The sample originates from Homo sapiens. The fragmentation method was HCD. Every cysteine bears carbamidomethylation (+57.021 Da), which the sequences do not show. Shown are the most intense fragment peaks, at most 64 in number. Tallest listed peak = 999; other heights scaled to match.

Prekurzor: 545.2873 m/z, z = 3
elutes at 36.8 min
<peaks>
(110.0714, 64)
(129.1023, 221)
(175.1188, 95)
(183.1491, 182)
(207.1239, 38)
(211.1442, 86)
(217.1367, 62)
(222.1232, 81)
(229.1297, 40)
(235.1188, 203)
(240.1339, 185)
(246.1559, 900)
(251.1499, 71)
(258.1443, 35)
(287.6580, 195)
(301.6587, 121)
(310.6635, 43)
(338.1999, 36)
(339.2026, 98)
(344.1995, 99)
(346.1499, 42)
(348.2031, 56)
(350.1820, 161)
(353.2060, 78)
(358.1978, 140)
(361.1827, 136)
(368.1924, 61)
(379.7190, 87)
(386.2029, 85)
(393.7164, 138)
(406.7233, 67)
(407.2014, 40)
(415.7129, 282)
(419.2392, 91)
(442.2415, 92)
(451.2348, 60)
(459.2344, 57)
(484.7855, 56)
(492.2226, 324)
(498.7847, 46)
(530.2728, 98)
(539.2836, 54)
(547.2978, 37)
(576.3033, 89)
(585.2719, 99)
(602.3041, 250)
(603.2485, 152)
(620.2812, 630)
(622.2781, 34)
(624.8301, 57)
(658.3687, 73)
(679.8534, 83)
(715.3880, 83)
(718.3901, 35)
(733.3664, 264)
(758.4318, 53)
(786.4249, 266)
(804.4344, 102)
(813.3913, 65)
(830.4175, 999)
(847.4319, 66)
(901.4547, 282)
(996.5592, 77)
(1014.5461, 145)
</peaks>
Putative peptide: Q(deam)KQPHLAPLQMDAR
Estimated probability: 0.98
PTMs: deamidation on Q1
Calculated mass: 1632.8406 Da
Explained intensity: 80%
Backbone bonds with an ion: 12 of 13
Organism: Homo sapiens
Stretches of unproven order: Q1-K2
Interpreted peaks:
immonium H 110.0714
y1 175.1188
PL-CO internal 183.1491
PH-CO internal 207.1239
PL internal 211.1442
y2-NH3 229.1297
PH internal 235.1188
b2-H2O 240.1339
y2 246.1559
HL internal 251.1499
b2 258.1443
b5-H2O²⁺ 301.6587
b5²⁺ 310.6635
PLQ internal 339.2026
PHL internal 348.2031
b6-H2O²⁺ 358.1978
y3 361.1827
b3-H2O 368.1924
b3 386.2029
b7-H2O²⁺ 393.7164
y7-NH3²⁺ 407.2014
y7²⁺ 415.7129
PHLA internal 419.2392
b8-H2O²⁺ 442.2415
y8²⁺ 451.2348
y4 492.2226
b9-H2O²⁺ 498.7847
precursor-H2O³⁺ 539.2836
y10²⁺ 576.3033
PLQMD internal 585.2719
b5-H2O 602.3041
y5 620.2812
y11²⁺ 624.8301
y12-H2O²⁺ 679.8534
b6-H2O 715.3880
y6 733.3664
b7-H2O 786.4249
b7 804.4344
y7-NH3 813.3913
y7 830.4175
y8 901.4547
b9-H2O 996.5592
y9 1014.5461